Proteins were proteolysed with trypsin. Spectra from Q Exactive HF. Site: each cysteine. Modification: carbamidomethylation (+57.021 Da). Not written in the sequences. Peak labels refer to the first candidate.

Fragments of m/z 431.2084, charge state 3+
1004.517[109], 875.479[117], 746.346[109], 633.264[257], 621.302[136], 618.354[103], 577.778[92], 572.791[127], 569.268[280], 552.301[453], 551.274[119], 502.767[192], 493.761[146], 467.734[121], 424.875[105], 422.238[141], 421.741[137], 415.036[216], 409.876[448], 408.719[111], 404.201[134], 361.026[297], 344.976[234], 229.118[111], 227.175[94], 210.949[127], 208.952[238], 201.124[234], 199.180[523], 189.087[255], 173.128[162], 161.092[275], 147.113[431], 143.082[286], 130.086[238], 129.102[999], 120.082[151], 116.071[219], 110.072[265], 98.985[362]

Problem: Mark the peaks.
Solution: y1 at 147.113, y3 at 422.238, y4 at 551.274, y6^2 at 408.719, y9^2 at 572.791, y1-H2O at 129.102, y1-NH3 at 130.086, precursor-CH4SO^3 at 409.876, imm H at 110.072, imm F at 120.082

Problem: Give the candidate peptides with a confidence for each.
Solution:
1. M(ox)DNVHKEFQK: 99%

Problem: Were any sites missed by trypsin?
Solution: The peptide has 1, after K6.